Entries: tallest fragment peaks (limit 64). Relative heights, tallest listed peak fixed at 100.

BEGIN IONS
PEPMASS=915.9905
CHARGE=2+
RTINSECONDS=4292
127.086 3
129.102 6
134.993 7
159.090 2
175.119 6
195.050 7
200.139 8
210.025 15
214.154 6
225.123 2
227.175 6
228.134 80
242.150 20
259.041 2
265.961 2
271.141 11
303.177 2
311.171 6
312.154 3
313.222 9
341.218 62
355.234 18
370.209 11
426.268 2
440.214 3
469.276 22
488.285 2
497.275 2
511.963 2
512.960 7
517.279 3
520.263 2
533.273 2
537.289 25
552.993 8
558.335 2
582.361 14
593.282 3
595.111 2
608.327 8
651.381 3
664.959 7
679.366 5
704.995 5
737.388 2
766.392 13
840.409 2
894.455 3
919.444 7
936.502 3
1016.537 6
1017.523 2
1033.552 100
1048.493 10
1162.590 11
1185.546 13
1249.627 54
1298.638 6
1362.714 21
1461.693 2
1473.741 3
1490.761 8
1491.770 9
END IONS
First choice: [Carbamyl]-ALLQISEPGLSAAPHQR, 0.90
Elemental formula: C79H131N25O25 | Theoretical neutral mass: 1829.9748 Da | Matched intensity: 75% | Observed mass: 1829.966 Da
Peaks accounted for: y1 (175.119) | a2 (200.139) | LQ-CO internal (214.154) | LL internal (227.175) | b2 (228.134) | LQ internal (242.150) | y2 (303.177) | a3 (313.222) | b3 (341.218) | LLQ internal (355.234) | b4 (469.276) | PGLSAA internal (497.275) | y10(2+) (517.279) | y4-NH3 (520.263) | y4 (537.289) | b5 (582.361) | y5 (608.327) | b6-H2O (651.381) | y6 (679.366) | y7 (766.392) | y9 (936.502) | y10 (1033.552) | y11 (1162.590) | y12 (1249.627) | y13 (1362.714) | y14-NH3 (1473.741) | y14 (1490.761) | y14 iso1 (1491.770)

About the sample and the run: Digestion was done with trypsin. Mass spectrometer used: Q Exactive Plus.